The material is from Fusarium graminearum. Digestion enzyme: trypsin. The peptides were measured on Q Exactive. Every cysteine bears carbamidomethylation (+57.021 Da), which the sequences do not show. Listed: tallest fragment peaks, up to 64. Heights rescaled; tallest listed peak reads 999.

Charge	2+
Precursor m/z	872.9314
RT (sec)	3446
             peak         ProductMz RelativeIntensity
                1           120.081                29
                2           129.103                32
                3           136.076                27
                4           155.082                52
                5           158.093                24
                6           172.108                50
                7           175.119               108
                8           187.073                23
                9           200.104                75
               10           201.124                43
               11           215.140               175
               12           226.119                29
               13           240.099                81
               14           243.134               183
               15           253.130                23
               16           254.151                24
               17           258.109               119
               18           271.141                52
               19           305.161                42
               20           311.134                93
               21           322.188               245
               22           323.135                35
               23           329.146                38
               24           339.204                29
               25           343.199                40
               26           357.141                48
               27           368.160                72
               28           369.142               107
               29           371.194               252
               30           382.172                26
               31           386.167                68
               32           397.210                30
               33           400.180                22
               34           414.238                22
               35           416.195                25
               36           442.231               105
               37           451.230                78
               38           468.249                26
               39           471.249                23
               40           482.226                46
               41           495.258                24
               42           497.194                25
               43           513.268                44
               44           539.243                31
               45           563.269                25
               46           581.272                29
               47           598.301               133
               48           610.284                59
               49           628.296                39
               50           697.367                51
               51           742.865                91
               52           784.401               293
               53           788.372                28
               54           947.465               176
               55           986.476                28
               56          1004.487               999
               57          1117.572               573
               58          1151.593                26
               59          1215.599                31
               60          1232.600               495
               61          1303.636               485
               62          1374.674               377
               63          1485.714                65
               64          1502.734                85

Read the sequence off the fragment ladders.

The precursor m/z of 872.9314 at charge 2+ translates to a neutral mass of 1743.848 Da.

y ladder as read from the C-terminus, with water plus a proton (19.018) as the base:
y1 175.119: +156.101 = R
y2 322.188: +147.069 = F
y3 451.230: +129.042 = E
y4 598.301: +147.071 = F
y5 697.367: +99.066 = V
y6 784.401: +87.034 = S
y7 947.465: +163.064 = Y
y8 1004.487: +57.022 = G
y9 1117.572: +113.085 = L/I
y10 1232.600: +115.028 = D
y11 1303.636: +71.036 = A
y12 1374.674: +71.038 = A
y13 1502.734: +128.060 = Q
Intact peptide (MH+) less the final y ion: 242.12 = a gap consistent with E + L/I, or K + N

b series, read from the N-terminus, beginning at a proton (1.007):
b2 243.134: +242.127 = a gap consistent with E + L/I, or K + N
b3 371.194: +128.060 = Q
b4 442.231: +71.037 = A
b5 513.268: +71.037 = A
b6 628.296: +115.028 = D

These steps get as far as {242.127}QAADLGYSVFEFR, leaving the gaps open. L = Leu or Ile.

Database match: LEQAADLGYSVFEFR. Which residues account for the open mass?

LE accounts for the 242.127 gap (calc. 242.127).
Total: 1743.847 Da calculated, 1743.848 Da from the precursor.

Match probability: 99%
Matched peaks:
| m/z | ion |
|---|---|
| 175.119 | y1 |
| 322.188 | y2 |
| 451.230 | y3 |
| 598.301 | y4 |
| 697.367 | y5 |
| 784.401 | y6 |
| 947.465 | y7 |
| 1004.487 | y8 |
| 1117.572 | y9 |
| 1232.600 | y10 |
| 1303.636 | y11 |
| 1374.674 | y12 |
| 1502.734 | y13 |
| 243.134 | b2 |
| 371.194 | b3 |
| 442.231 | b4 |
| 513.268 | b5 |
| 628.296 | b6 |
| 158.093 | y1-NH3 |
| 305.161 | y2-NH3 |
| 581.272 | y4-NH3 |
| 986.476 | y8-H2O |
| 1485.714 | y13-NH3 |
| 742.865 | y13-H2O^2 |
| 495.258 | b5-H2O |
| 610.284 | b6-H2O |
| 215.140 | a2 |
| 343.199 | a3 |
| 414.238 | a4 |
| 172.108 | QA-CO internal |
| 187.073 | AD internal |
| 200.104 | QA internal |
| 240.099 | EQ-H2O internal |
| 258.109 | EQ internal |
| 271.141 | QAA internal |
| 311.134 | EQA-H2O internal |
| 329.146 | EQA internal |
| 386.167 | QAAD internal |
| 120.081 | imm. F |
| 136.076 | imm. Y |